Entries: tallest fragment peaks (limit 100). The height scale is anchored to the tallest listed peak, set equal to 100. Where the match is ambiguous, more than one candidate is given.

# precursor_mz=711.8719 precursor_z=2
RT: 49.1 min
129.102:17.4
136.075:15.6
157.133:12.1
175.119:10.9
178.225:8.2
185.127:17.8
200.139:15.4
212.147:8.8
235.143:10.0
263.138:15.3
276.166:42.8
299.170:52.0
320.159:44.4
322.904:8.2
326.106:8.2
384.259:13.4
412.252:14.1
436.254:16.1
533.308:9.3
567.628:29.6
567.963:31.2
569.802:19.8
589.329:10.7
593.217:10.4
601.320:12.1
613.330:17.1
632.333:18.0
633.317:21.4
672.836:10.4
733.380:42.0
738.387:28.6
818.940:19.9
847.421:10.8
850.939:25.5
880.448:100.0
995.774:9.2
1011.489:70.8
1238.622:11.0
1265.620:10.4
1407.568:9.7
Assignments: 175.119 = y1 +R | 632.333 = y5 | 733.380 = y6 +T | 880.448 = y7 +F | 1011.489 = y8 +M | 1238.622 = y10 +NL | 185.127 = b2 +LA | 299.170 = b3 +N | 412.252 = b4 +L | 157.133 = a2 | 384.259 = a4
Possible sequences:
#1 LANLMFTSELQR - 0.99
Chemical formula: C62H103N17O19S
Explained intensity: 42%
Bond coverage: 7 of 11
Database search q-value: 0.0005
Taxon: Mycolicibacterium smegmatis
Residues whose order the peaks leave open: L1-A2, S8-Q11

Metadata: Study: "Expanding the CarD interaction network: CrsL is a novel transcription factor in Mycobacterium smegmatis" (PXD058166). The sample material stems from Mycolicibacterium smegmatis. Sample details: material: cells; genotype: CarD-FLAG; treatment: anhydrotetracycline induction; dose: 1 ng/mL anhydrotetracycline; time: stationary phase (24 h); medium: Middlebrook 7H9 with 0.2% glycerol and 0.05% Tween 80; extract: anti-FLAG immunoprecipitation eluate. Digestion enzyme: trypsin. How were the spectra acquired? On Orbitrap Fusion Lumos, using HCD.